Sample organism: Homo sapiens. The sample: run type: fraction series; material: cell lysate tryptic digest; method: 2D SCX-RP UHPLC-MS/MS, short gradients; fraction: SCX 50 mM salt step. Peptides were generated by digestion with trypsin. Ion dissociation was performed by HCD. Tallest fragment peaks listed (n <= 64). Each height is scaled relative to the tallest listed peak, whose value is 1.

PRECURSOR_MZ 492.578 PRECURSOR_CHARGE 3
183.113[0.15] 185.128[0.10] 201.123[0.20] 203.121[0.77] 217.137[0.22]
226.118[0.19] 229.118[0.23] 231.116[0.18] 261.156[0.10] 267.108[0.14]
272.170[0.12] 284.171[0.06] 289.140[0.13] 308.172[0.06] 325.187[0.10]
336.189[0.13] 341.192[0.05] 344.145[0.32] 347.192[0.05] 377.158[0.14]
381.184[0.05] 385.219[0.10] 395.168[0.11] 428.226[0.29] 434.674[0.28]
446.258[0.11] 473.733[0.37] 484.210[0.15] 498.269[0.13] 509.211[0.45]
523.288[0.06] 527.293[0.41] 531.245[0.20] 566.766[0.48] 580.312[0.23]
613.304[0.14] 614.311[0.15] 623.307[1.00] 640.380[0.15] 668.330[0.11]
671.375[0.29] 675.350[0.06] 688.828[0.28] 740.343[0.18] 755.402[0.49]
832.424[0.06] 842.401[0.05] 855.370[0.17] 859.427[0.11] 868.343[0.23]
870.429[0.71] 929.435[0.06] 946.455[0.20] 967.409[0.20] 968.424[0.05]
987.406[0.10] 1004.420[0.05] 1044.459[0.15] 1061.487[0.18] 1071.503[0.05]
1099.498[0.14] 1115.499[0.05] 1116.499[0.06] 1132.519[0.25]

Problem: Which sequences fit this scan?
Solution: VMLADSPREESNK (high, 99%)

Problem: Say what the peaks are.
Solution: y2 = 261.156; y7 = 859.427; y8 = 946.455; y8++ = 473.733; y9 = 1061.487; y9++ = 531.245; y10 = 1132.519; y10++ = 566.766; y11++ = 623.307; y12++ = 688.828; b2 = 231.116; y7-NH3 = 842.401; y8-NH3 = 929.435; y9-NH3 = 1044.459; y10-NH3 = 1115.499; a2 = 203.121; int(SPR) = 341.192; y10-NH3 isotope = 1116.499

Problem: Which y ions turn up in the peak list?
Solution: y2, y7, y8, y9, y10, y11 and y12.

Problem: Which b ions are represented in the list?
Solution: b2.

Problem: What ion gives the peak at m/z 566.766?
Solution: At m/z 566.766 the ion is y10++, which denotes the last 10 residues (ADSPREESNK), charge 2+.

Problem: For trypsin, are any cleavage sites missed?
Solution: Count: 1. Location: after R8.